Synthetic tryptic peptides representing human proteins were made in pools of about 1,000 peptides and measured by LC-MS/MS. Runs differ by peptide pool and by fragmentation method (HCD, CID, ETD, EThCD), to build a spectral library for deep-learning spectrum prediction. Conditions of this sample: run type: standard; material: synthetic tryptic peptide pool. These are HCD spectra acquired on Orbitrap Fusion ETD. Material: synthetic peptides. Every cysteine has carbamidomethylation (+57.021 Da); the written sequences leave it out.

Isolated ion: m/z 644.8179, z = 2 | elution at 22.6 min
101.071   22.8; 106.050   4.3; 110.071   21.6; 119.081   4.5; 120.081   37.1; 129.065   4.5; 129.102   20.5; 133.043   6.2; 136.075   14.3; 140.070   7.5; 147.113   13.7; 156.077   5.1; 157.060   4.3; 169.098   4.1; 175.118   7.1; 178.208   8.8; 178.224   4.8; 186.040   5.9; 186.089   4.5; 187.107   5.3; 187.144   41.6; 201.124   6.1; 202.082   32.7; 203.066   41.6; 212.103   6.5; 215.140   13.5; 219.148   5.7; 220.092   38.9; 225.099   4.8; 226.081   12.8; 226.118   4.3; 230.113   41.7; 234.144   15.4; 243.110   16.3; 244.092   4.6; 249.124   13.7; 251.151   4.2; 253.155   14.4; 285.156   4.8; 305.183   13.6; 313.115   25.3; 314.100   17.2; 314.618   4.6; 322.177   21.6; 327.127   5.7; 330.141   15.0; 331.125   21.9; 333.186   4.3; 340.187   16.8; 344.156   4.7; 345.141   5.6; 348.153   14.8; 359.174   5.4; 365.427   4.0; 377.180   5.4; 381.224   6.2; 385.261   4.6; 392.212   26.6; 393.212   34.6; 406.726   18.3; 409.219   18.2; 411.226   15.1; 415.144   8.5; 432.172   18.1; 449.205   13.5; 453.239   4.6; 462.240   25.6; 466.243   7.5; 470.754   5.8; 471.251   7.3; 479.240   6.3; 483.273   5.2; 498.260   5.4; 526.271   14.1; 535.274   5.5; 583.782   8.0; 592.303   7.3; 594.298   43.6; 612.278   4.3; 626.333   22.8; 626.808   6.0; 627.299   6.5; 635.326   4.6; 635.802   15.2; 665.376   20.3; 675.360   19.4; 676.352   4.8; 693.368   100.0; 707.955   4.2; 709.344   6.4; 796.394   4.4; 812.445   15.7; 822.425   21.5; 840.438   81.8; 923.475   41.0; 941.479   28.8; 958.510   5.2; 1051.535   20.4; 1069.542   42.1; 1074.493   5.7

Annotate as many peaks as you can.
y1 106.050, y2 220.092, y3 348.153, y4 449.205, y10 1074.493, b2 215.140, b4 409.219, b5 466.243, b6 594.298, b7 693.368, b8 840.438, b9 941.479, b9^2+ 471.251, b10 1069.542, b10^2+ 535.274, b11^2+ 592.303, y2-H2O 202.082, y2-NH3 203.066, y3-H2O 330.141, y3-NH3 331.125, y4-NH3 432.172, b7-H2O 675.360, b7-NH3 676.352, b8-H2O 822.425, b9-H2O 923.475, b9-H2O^2+ 462.240, b10-H2O 1051.535, b10-H2O^2+ 526.271, b11-NH3^2+ 583.782, a2 187.144, a4 381.224, a7 665.376, a8 812.445, parent-H2O^2+ 635.802, int GQ 186.089, int TQ-H2O 212.103, int TQ 230.113, int QN 243.110, int FT 249.124, int GQV 285.156, int TQN 344.156, int FTQ-H2O 359.174, int FTQ 377.180, immonium Q 101.071, immonium H 110.071, immonium F 120.081

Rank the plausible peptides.
TIGHGQVFTQNS [99%]

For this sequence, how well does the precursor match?
m/z (calc) = 644.8177; error = +0.4 ppm.

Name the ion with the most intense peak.
For m/z 693.368, the assignment is b7: the first 7 residues (TIGHGQV), charge 1+.

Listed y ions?
y1, y2, y3, y4 and y10.